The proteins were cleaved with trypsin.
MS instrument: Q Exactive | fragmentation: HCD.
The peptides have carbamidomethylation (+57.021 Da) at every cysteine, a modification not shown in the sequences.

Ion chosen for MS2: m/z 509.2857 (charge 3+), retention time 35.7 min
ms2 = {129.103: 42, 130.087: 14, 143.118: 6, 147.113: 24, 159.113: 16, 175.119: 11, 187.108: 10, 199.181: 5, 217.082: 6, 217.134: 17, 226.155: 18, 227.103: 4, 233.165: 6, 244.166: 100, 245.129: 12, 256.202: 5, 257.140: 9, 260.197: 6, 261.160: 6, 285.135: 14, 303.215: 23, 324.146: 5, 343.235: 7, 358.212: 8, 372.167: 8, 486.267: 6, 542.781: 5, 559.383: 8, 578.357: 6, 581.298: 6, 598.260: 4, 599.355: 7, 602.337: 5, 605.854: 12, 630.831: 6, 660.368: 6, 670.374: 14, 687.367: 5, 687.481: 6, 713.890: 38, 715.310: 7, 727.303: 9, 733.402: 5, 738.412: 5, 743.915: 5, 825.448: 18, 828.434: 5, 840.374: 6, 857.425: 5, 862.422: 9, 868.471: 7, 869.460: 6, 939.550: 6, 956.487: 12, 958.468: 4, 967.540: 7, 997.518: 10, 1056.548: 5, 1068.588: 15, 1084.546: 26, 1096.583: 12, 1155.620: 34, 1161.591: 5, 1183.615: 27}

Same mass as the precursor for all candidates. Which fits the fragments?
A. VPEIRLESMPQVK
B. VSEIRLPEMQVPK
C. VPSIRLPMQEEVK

Which one? B, VSEIRLPEMQVPK.

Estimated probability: 0.99
Fragment ions: 147.113 -> y1 | 244.166 -> y2 | 343.235 -> y3 | 602.337 -> y5 | 828.434 -> y7 | 605.854 -> y10 2+ | 670.374 -> y11 2+ | 713.890 -> y12 2+ | 187.108 -> b2 | 1183.615 -> b10 | 129.103 -> y1-H2O | 130.087 -> y1-NH3 | 226.155 -> y2-H2O | 159.113 -> a2 | 1155.620 -> a10 | 486.267 -> internal SEIR